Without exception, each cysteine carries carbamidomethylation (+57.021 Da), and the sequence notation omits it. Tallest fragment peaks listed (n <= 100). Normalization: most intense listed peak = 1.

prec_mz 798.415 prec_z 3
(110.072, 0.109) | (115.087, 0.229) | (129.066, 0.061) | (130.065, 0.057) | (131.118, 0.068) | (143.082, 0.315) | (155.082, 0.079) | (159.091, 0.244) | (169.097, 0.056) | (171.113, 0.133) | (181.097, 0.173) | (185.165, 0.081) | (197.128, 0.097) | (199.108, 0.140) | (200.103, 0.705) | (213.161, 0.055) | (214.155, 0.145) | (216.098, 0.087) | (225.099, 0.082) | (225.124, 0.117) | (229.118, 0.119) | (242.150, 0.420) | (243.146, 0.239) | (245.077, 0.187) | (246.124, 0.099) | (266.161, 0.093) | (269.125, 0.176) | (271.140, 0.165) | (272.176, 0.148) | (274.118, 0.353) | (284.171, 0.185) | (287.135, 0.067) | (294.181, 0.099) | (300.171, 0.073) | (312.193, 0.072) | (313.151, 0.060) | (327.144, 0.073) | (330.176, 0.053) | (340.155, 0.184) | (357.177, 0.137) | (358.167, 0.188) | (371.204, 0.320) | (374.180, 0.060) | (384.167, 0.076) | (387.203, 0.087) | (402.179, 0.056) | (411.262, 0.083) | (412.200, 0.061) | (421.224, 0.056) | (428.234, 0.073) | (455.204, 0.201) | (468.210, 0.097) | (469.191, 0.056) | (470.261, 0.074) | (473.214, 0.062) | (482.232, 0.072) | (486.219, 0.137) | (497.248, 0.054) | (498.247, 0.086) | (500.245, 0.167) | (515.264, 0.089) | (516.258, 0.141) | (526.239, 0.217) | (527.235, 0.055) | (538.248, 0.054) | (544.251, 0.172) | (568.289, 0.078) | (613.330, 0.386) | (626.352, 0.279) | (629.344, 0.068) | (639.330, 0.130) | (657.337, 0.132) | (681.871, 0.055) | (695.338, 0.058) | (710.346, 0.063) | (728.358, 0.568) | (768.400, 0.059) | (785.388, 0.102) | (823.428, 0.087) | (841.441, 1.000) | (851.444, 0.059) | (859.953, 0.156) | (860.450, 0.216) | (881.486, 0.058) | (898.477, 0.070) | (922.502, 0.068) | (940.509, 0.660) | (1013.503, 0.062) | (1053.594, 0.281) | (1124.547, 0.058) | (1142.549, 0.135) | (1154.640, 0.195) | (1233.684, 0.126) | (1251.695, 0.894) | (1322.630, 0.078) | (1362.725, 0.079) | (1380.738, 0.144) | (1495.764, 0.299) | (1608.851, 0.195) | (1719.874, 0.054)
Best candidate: AAGASWIQLDEPTLVLDLESHK (99%)
Modifications: none; Explained intensity: 84%; Bonds covered: 18 of 21; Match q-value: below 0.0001; Source protein: 5-methyltetrahydropteroyltriglutamate--homocysteine S-methyltransferase (ER69, A0A3Q7ILD3); Protein's organism: Solanum lycopersicum; Neutral mass: 2392.223 Da; Residues whose order the peaks leave open: S5-W6, H21-K22
Peak identities: 284.17 [y2] | 371.20 [y3] | 500.25 [y4] | 613.33 [y5] | 728.36 [y6] | 841.44 [y7] | 421.22 [y7^2+] | 940.51 [y8] | 1053.59 [y9] | 1154.64 [y10] | 1251.70 [y11] | 626.35 [y11^2+] | 1380.74 [y12] | 1495.76 [y13] | 1608.85 [y14] | 143.08 [b2] | 200.10 [b3] | 271.14 [b4] | 544.25 [b6] | 657.34 [b7] | 785.39 [b8] | 898.48 [b9] | 1013.50 [b10] | 1142.55 [b11] | 266.16 [y2-18] | 482.23 [y4-18] | 710.35 [y6-18] | 823.43 [y7-18] | 922.50 [y8-18] | 1233.68 [y11-18] | 1362.73 [y12-18] | 681.87 [y12-18^2+] | 1719.87 [y15-17] | 859.95 [y15-18^2+] | 860.45 [y15-17^2+] | 526.24 [b6-18] | 639.33 [b7-18] | 1124.55 [b11-18] | 1322.63 [b13-18] | 115.09 [a2] | 243.15 [a4] | 516.26 [a6] | 629.34 [a7] | 129.07 [int(AG)] | 171.11 [int(PT-28)] | 181.10 [int(PT-18)] | 185.17 [int(LV-28)] | 199.11 [int(PT)] | 213.16 [int(LV)] | 214.16 [int(IQ-28)] | 216.10 [int(GAS)] | 225.10 [int(SH)] | 229.12 [int(LD)] | 242.15 [int(IQ)] | 245.08 [int(DE)] | 246.12 [int(SW-28)] | 272.18 [int(WI-28)] | 274.12 [int(SW)] | 287.14 [int(AGAS)] | 294.18 [int(PTL-18)] | 300.17 [int(WI)] | 312.19 [int(PTL)] | 357.18 [int(QLD)] | 387.20 [int(SWI)] | 402.18 [int(GASW)] | 411.26 [int(PTLV)] | 470.26 [int(IQLD)] | 486.22 [int(QLDE)] | 515.26 [int(SWIQ)] | 110.07 [imm(H)] | 159.09 [imm(W)]

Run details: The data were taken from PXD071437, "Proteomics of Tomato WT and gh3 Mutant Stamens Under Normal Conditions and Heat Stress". Sample origin: Solanum lycopersicum. Conditions of this sample: strain: Micro-Tom; material: stamens from 10 mm floral buds. The protease here was trypsin. MS/MS acquired on Q Exactive.